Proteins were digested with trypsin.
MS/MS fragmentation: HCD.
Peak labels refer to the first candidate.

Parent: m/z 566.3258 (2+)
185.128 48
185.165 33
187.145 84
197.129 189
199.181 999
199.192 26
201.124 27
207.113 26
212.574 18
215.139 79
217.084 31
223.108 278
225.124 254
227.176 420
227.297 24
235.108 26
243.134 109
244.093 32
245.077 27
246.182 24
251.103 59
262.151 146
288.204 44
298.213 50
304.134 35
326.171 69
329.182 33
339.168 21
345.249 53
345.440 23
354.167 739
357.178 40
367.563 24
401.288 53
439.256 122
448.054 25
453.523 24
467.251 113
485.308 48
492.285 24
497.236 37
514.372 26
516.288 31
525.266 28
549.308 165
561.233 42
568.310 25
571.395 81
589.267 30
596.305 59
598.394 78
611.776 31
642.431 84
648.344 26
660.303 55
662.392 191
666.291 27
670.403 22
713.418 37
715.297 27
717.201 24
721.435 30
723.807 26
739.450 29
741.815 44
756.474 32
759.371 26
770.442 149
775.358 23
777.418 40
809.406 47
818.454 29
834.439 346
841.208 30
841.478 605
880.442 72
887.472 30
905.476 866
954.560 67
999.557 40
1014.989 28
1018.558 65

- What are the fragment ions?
  - 199.18: a2
- 227.18: b2
- 244.09: internal-AGD
- 246.18: y2
- 298.21: b3
- 304.13: internal-GM(ox)V
- 345.25: y3
- 357.18: internal-LAGD
- 485.31: y5-CH4SO
- 492.29: y4
- 549.31: y5
- 598.39: y6-CH4SO
- 662.39: y6
- 713.42: y7-CH4SO
- 770.44: y8-CH4SO
- 777.42: y7
- 834.44: y8
- 841.48: y9-CH4SO
- 887.47: y9-H2O
- 905.48: y9
- 954.56: y10-CH4SO
- 1018.56: y10

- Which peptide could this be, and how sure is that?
  LLAGDIGM(ox)VVK (99%)

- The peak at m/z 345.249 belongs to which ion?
  The identity of the m/z 345.249 peak is y3: the last 3 residues (VVK), charge 1+.